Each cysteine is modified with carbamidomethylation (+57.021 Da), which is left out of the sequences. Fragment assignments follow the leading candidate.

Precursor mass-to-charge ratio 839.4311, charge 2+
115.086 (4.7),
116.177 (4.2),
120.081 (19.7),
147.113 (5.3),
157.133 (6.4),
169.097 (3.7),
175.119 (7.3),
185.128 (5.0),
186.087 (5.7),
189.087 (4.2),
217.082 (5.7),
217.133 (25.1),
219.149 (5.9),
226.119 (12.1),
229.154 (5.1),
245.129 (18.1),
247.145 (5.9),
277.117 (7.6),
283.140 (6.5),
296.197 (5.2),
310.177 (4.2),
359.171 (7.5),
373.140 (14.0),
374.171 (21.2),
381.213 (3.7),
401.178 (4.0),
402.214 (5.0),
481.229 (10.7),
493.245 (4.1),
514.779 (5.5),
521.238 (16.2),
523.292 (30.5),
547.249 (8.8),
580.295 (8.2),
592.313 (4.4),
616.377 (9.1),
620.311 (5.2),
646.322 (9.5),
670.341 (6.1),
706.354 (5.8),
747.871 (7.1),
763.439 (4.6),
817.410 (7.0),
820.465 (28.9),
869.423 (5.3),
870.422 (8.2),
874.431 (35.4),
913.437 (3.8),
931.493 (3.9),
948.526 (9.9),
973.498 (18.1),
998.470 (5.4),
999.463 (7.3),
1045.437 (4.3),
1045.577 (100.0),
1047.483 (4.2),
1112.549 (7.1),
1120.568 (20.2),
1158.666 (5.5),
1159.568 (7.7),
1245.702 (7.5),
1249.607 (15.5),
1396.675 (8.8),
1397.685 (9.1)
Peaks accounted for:
y1 +K: 147.113
y2 +Y: 310.177
y3 +A: 381.213
y6 +TTS: 670.341
y7 +F: 817.410
y8 +G: 874.431
y9 +V: 973.498
y10 +F: 1120.568
y11 +E: 1249.607
y12 +F: 1396.675
b2 +IA: 185.128
a2: 157.133
int. PFE: 374.171
int. PFEF: 521.238
int. PFEFV: 620.311
immonium F: 120.081
y12 isotope: 1397.685
Interpretation: IAPFEFVGFTTSAYK
Confidence in the match: 99%
Alternatives: -
Modifications: none
Theoretical neutral mass: 1676.8450 Da
Share of listed intensity explained: 30%
Backbone bonds with an ion: 11 of 14
Precursor neutral mass: 1676.848 Da
Stretches of unproven order: I1-A2, T10-S12

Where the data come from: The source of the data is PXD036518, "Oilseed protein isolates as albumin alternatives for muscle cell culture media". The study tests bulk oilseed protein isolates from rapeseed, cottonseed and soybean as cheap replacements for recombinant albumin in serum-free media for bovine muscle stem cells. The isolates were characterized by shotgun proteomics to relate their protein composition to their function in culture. The digesting enzyme was trypsin. Instrument: Orbitrap Exploris 480 (fragmentation by HCD).